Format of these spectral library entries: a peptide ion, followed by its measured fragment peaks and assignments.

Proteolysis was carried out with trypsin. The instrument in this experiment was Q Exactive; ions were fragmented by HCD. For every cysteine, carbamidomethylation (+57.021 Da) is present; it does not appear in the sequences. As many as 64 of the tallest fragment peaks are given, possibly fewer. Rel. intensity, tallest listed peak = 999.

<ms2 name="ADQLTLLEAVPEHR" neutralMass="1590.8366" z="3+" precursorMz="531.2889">
<mz_array>120.081 129.066 129.102 136.076 141.066 143.118 147.113 157.134 159.077 159.092 159.113 173.129 175.119 183.149 185.165 187.072 187.108 187.144 197.129 199.181 201.124 211.145 214.155 215.139 227.175 229.118 242.150 243.134 244.093 244.166 258.108 260.197 269.640 272.162 288.204 310.212 312.179 314.172 314.209 315.130 416.263 439.256 444.257 475.758 538.274 545.348 575.296 591.315 624.338 636.337 645.844 646.345 692.410 702.386 702.887 708.380 719.373 749.420 761.376 805.497 837.422 848.403 862.505 950.504</mz_array>
<intensity_array>180 72 176 258 152 124 123 64 158 142 165 700 280 94 97 201 80 129 91 108 387 85 71 177 76 58 66 65 106 97 142 103 245 123 90 74 184 63 70 173 133 61 180 62 999 138 134 77 68 211 84 161 259 85 170 250 58 217 117 72 238 62 382 150</intensity_array>
<ion>"" "" "" "" "" "" "" "" "a2" "" "" "" "y1" "" "" "b2" "" "" "" "" "" "" "" "" "" "" "" "" "" "" "" "" "y4^2+" "" "" "" "y2" "int LEA" "" "b3" "" "" "" "y8^2+" "y4" "" "" "" "b6-H2O" "" "" "" "" "" "" "y6" "" "" "" "" "y7" "" "" "y8"</ion>
</ms2>
Probability correct: 0.99

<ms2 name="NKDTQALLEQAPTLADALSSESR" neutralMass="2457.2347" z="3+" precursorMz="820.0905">
<mz_array>171.113 175.119 181.097 185.165 186.088 199.108 199.181 201.123 240.098 243.135 258.109 262.151 294.181 361.139 371.193 386.204 442.232 442.746 478.226 498.258 507.271 565.258 571.300 587.275 603.310 606.816 623.818 658.316 659.330 678.343 702.382 749.380 753.401 754.383 768.891 769.396 771.401 801.432 864.407 869.450 873.356 884.486 919.977 920.480 930.961 935.444 946.446 954.468 955.475 984.004 1013.528 1048.528 1100.532 1105.069 1122.521 1141.587 1149.577 1159.569 1195.604 1212.623 1228.622 1246.629 1317.666 1323.683</mz_array>
<intensity_array>70 111 76 51 68 92 145 68 87 72 80 90 69 70 85 66 76 52 100 86 85 300 62 56 52 140 472 145 72 233 76 247 57 59 70 111 316 65 451 60 68 215 63 82 62 580 56 53 98 59 142 293 61 57 63 106 157 52 69 304 106 999 131 80</intensity_array>
<ion>"int PT-CO" "y1" "int PT-H2O" "" "" "int PT" "" "int LS" "int EQ-H2O" "int LE" "int EQ" "y2" "" "" "int LEQ" "b7^2+" "int LEQA" "b8^2+" "y4" "b9-H2O^2+" "b9^2+" "y5" "b10^2+" "b5" "" "b11^2+" "y12^2+" "b6" "y13^2+" "y6" "" "y7" "" "" "" "" "b7" "" "y8" "" "" "b8" "" "" "" "y9" "" "" "" "" "b9" "y10" "" "" "" "b10" "y11" "" "b11-NH3" "b11" "y12-H2O" "y12" "y13" ""</ion>
</ms2>
Probability correct: 0.99

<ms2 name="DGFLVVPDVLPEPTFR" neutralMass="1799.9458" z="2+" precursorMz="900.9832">
<mz_array>129.102 130.069 130.181 136.076 171.149 175.119 205.097 213.160 227.102 232.141 275.102 292.129 312.155 315.206 318.181 320.124 328.187 347.168 374.170 391.200 405.214 415.195 417.250 419.192 425.243 433.209 484.286 487.256 504.282 507.257 514.267 518.260 520.289 532.277 585.813 586.322 603.351 613.338 631.346 635.348 722.382 746.384 770.343 815.402 831.402 855.457 859.471 917.467 930.437 944.492 958.536 1000.429 1030.556 1031.527 1043.537 1073.572 1087.468 1144.605 1158.498 1170.616 1269.685 1315.727 1368.756 1372.610</mz_array>
<intensity_array>47 54 29 21 20 34 18 32 18 63 18 20 31 17 65 327 17 27 64 18 24 21 36 39 21 333 17 69 101 21 35 23 66 326 37 55 44 16 72 24 17 151 28 16 16 22 63 20 25 31 89 19 22 20 16 30 50 20 39 999 249 25 79 19</intensity_array>
<ion>"" "" "" "" "" "y1" "int GF" "int LV" "int PE" "" "" "a3" "int VPD" "" "int GFL" "b3" "int DVL" "" "" "" "a4" "b4-H2O" "int GFLV" "" "int PDVL" "b4" "" "" "a5" "" "b5-H2O" "" "y4" "b5" "y10^2+" "" "a6" "b6-H2O" "b6" "y11^2+" "" "y6" "" "" "" "" "y7" "" "" "" "y8" "" "" "" "" "y9" "" "" "" "y10" "y11" "" "y12" ""</ion>
</ms2>
Probability correct: 0.99

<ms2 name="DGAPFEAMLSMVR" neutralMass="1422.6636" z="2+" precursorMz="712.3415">
<mz_array>102.055 104.053 120.081 129.103 133.061 136.076 147.113 173.056 173.129 175.119 182.045 183.149 186.088 199.072 199.180 201.123 211.144 216.098 217.134 221.128 226.155 244.093 245.129 249.123 254.150 257.125 263.070 374.171 398.170 405.228 445.209 447.267 492.260 503.806 545.304 576.246 581.792 590.797 605.345 615.310 618.361 652.017 652.354 653.718 654.052 654.386 692.340 714.382 736.384 807.422 817.451 875.006 887.488 893.533 918.491 932.041 936.465 956.508 977.520 980.071 1031.591 1063.664 1083.533 1180.584</mz_array>
<intensity_array>73 65 298 127 110 80 66 390 61 243 70 147 86 87 97 84 105 81 449 103 92 170 348 58 86 65 61 270 70 86 192 73 254 66 71 59 71 999 247 58 87 96 92 129 160 60 76 76 326 536 109 87 69 88 85 59 581 66 72 291 66 57 342 411</intensity_array>
<ion>"Imm-E" "Imm-M" "Imm-F" "" "" "" "" "b2" "int LS-CO" "y1" "" "" "" "" "" "int LS" "" "a3" "int PF-CO" "" "" "b3" "int PF" "" "" "" "" "int PFE" "" "y3" "int APFE" "" "y4" "" "" "int PFEAM" "y10-H2O^2+" "y10^2+" "y5" "" "" "" "" "" "" "" "" "" "y6" "y7" "" "" "" "" "" "" "y8" "" "" "" "" "" "y9" "y10"</ion>
</ms2>
Probability correct: 0.99

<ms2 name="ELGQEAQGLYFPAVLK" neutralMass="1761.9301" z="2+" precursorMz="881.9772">
<mz_array>129.102 136.076 143.118 147.113 157.134 166.086 171.113 175.119 185.129 185.165 186.087 194.081 197.129 215.139 225.124 235.145 243.134 258.108 260.197 268.166 283.109 284.197 298.104 299.139 299.172 301.118 315.130 315.203 317.149 369.140 386.168 410.204 428.214 527.356 539.246 557.257 610.285 629.738 638.745 674.425 699.407 744.329 767.894 768.395 770.443 795.362 815.369 837.490 838.507 841.479 873.439 894.440 895.438 944.380 950.578 976.361 1007.596 1031.441 1118.630 1130.512 1135.654 1178.632 1206.692 1335.735</mz_array>
<intensity_array>142 245 123 208 96 100 111 217 102 90 388 87 91 243 125 84 108 97 209 117 169 159 156 98 268 999 172 243 123 102 84 197 107 822 253 87 123 100 139 345 177 225 319 782 176 122 190 358 131 160 100 107 123 87 104 143 683 489 155 186 295 97 395 214</intensity_array>
<ion>"y1-H2O" "Imm-Y" "" "y1" "" "" "" "" "" "" "" "" "" "a2" "b2-H2O" "" "b2" "" "y2" "int PAV" "" "int AVL" "" "" "int LGQ" "" "int GQE" "" "" "" "int GQEA" "b4-H2O" "b4" "y5" "b5-H2O" "b5" "b6-H2O" "" "" "y6" "" "" "" "" "" "b8-H2O" "" "y7" "" "" "" "" "" "" "y8" "" "y9" "" "y10-NH3" "" "y10" "" "y11" "y12"</ion>
</ms2>
Probability correct: 0.99